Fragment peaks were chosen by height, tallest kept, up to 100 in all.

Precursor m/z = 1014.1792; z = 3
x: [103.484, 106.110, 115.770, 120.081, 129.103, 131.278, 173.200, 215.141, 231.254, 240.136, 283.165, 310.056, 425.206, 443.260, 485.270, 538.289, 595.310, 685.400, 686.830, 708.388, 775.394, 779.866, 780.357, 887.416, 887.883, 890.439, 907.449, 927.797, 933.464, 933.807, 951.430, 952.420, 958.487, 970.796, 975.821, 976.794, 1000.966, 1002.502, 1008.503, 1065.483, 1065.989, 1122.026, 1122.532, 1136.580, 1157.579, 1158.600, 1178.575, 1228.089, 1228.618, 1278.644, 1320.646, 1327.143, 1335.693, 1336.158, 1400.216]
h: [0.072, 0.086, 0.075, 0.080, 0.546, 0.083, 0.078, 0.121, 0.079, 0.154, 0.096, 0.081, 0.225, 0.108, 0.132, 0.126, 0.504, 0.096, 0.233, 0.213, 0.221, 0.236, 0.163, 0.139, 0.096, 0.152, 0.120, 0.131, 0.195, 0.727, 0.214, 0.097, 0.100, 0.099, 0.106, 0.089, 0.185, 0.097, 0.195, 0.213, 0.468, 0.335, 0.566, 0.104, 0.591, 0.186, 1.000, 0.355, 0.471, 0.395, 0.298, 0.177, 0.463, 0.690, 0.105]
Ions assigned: 283.165 [y(4)(2+)]; 686.830 [y(11)(2+)]; 779.866 [y(13)(2+)]; 951.430 [y(16)(2+)]; 1000.966 [y(17)(2+)]; 1065.483 [y(18)(2+)]; 1122.026 [y(19)(2+)]; 1178.575 [y(20)(2+)]; 1228.089 [y(21)(2+)]; 1278.644 [y(22)(2+)]; 933.464 [y(24)(3+)]; 485.270 [b(4)]; 685.400 [b(6)]; 1327.143 [y(23)-NH3(2+)]; 215.141 [a(2)]; 1008.503 [precursor-NH3(3+)]; 443.260 [KNTV internal]; 120.081 [immonium F]; 1065.989 [y(18)(2+) iso1]; 1122.532 [y(19)(2+) iso1]
Best candidate: IEKNTVLLEVEVDADQFSQAMDRAYR
Probability: 90%
Also possible: none
Precursor error: +6.1 ppm | Matched intensity: 42% | Cleavages seen: 11 of 25 | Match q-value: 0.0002 | Protein match: Trigger factor (tig, A0A1M6IYP4) | Observed mass: 3039.516 Da | Residues the ladder does not order: I1-E2, K3-N4, E11-D13, A14-D15, Q16-D22, R23-R26

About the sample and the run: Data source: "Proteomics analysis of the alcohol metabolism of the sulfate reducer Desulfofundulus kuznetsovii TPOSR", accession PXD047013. This one is from Desulfofundulus sp. TPOSR. The study asks which enzymes a newly isolated thermophilic sulfate reducer uses to oxidise methanol, since its methyl transferase operon is incomplete. Cells were grown with sulfate and methanol, ethanol or lactate as electron donor, in medium with or without cobalt and vitamin B12, and whole-cell proteomes were compared by label-free quantification. Sample conditions: strain: TPOSR (DSM 110707); genome: GCF_011393055.1; material: cells; treatment: lactate (20 mM) as electron donor; time: mid-exponential phase. Proteins were subjected to digestion with trypsin. Fragmentation: HCD; instrument: Orbitrap Exploris 480.